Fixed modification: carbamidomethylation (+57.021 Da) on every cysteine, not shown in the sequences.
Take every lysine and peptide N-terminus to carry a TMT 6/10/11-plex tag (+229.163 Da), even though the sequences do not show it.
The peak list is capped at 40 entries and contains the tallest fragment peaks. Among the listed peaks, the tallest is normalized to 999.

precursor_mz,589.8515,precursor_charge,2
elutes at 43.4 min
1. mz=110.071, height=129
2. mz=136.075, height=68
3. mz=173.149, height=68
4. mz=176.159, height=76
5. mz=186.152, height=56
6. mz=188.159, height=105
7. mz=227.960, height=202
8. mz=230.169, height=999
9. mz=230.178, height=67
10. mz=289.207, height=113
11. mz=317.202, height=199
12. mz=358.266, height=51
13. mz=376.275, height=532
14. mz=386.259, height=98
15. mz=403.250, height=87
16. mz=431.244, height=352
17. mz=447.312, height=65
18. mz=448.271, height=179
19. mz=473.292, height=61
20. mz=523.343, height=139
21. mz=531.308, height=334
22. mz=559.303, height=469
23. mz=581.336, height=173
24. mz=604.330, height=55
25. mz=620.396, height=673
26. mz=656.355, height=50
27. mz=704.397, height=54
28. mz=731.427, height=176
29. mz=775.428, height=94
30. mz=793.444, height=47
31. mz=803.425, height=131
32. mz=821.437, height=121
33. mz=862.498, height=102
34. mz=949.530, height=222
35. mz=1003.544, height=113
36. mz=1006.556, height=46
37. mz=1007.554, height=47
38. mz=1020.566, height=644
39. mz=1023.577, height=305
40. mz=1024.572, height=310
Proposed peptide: GVSMQAK
Conf.: 0.99
Chemical formula: C45[13C]8H93N11[15N]2O14S
Calculated mass: 1177.6895 Da
Mass error: -0.9 ppm
Backbone bonds with an ion: 5 of 6
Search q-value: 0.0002
Organism: Drosophila melanogaster
Residues whose order the peaks leave open: G1-V2
Ion assignments:
tag ion	230.169
a2	358.266
y1	376.275
b2	386.259
y2	447.312
b3	473.292
precursor-NH3^2+	581.336
b4	604.330
y5-H2O	775.428
y5	793.444
b6	803.425

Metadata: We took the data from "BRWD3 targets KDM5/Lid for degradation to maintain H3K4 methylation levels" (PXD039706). Sample source (organism): Drosophila melanogaster. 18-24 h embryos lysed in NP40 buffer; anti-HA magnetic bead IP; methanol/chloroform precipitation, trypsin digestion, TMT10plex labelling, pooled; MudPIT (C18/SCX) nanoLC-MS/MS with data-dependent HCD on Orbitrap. Experimental condition: material: embryos; time: 18-24 h after egg laying; extract: anti-HA immunoprecipitation; mixed conditions: BRWD3-HA IP and Oregon-R control IP, 3 replicates each. The proteins had been digested by trypsin. Fragmentation: HCD; instrument: Orbitrap Fusion.